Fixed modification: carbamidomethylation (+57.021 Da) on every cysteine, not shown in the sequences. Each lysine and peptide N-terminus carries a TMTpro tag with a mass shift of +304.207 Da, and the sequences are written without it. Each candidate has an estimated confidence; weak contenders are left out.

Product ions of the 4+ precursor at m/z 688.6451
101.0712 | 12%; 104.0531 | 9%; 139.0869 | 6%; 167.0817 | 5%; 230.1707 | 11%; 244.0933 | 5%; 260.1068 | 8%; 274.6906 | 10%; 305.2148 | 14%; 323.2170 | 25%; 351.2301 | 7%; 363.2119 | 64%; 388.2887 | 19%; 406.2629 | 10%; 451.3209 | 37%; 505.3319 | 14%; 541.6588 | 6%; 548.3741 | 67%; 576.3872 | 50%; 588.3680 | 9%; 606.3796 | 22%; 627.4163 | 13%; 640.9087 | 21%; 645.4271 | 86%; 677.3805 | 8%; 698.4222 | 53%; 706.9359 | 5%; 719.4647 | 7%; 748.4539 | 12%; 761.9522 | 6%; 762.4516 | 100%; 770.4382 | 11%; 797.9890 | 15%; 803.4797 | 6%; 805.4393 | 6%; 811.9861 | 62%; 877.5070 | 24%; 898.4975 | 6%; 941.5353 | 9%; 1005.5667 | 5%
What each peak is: 451.3209 (y1), 548.3741 (y2), 274.6906 (y2^2), 645.4271 (y3), 323.2170 (y3^2), 406.2629 (b1), 505.3319 (b2), 606.3796 (b3), 719.4647 (b4), 576.3872 (b5^2), 640.9087 (b6^2), 698.4222 (b7^2), 762.4516 (b8^2), 811.9861 (b9^2), 877.5070 (b10^2), 941.5353 (b11^2), 1005.5667 (b12^2), 627.4163 (y3-H2O), 363.2119 (y4-NH3^2), 588.3680 (b3-H2O), 803.4797 (b9-NH3^2), 244.0933 (int DQ), 260.1068 (int MQ), 677.3805 (int KED), 805.4393 (int KEDQ), 101.0712 (imm. Q), 104.0531 (imm. M), 305.2148 (whole tag)
Rank 1: TVTIKEDQVMQQN[Ammonia-loss]PPK - fair, 70%; alternatively TVTIKEDQVMQQ[Ammonia-loss]NPPK - speculative, 15%; alternatively anything else - speculative, 15%
Same sequence; the site is what is uncertain.
Organism: Mus musculus | Precursor neutral mass: 2750.551 Da

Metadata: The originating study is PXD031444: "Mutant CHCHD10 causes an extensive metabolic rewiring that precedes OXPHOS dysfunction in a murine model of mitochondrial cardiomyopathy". The sample derives from Mus musculus. The sample: material: heart. Proteins were cut into peptides with trypsin. Mass spectrometer: Orbitrap Fusion Lumos. Fragmentation method: HCD.